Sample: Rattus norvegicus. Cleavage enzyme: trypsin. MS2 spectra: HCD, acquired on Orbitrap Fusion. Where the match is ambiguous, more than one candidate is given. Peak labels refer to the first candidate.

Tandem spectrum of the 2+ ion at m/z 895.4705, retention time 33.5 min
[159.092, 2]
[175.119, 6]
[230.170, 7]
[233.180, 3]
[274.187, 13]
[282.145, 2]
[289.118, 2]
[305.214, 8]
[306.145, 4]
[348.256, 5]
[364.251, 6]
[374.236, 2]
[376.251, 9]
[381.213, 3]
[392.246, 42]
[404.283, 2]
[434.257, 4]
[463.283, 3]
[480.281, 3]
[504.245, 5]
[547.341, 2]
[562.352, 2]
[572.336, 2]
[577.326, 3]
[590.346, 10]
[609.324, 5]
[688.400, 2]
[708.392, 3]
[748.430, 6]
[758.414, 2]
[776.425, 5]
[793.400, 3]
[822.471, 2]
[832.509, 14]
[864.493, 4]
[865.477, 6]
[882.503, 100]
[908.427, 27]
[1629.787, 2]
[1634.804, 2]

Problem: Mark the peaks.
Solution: 175.12 y1, 274.19 y2, 282.15 int(PPS), 305.21 cleaved tag, 348.26 a1, 376.25 b1, 381.21 int(PPSV), 463.28 b2, 480.28 int(PPSVV), 577.33 b3, 609.32 int(PPSVVE), 688.40 y6, 793.40 b5, 864.49 y8-H2O, 865.48 y8-NH3, 882.50 y8, 908.43 b6

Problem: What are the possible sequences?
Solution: (+304.21)-ASNSEDPPSVVEVR
Probability correct: 0.90
Other candidates: none close

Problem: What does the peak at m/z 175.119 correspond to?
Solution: The peak at m/z 175.119 is y1: the last residue (R), charge 1+.